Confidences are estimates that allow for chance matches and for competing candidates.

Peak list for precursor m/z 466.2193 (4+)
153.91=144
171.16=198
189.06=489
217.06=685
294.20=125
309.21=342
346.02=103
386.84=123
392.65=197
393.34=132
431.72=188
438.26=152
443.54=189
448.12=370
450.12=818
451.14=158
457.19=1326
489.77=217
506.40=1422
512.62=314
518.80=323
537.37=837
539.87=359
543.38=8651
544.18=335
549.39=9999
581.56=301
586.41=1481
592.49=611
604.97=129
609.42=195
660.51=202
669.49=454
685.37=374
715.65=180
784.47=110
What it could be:
* SEESNSHLGHVFNDGPK(+8.01), 99%
Formula: C72[13C]6H116N22[15N]2O29
Error: -0.1 ppm
Bond coverage: 7 of 16
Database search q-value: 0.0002
Taxon: Staphylococcus aureus
Observed mass: 1860.848 Da
Ion assignments:
| m/z | ion |
|---|---|
| 189.06 | a2 |
| 217.06 | b2 |
| 309.21 | y3 |
| 489.77 | y9(2+) |
| 506.40 | y14(3+) |
| 537.37 | y10-H2O(2+) |
| 539.87 | b10(2+) |
| 543.38 | y15-H2O(3+) |
| 549.39 | y15(3+) |
| 586.41 | y16-H2O(3+) |
| 592.49 | y16(3+) |
| 685.37 | y6 |

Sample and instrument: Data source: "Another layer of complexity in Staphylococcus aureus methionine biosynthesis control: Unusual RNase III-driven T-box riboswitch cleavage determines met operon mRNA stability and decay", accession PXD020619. Sample: Staphylococcus aureus subsp. aureus str. Newman. Sample details: strain: Newman; material: cells; medium: chemically defined medium without methionine; treatment: methionine addition after methionine deprivation; dose: 10 mM methionine. The digesting enzyme was trypsin. MS2 resolution: low (0.5 m/z tolerance).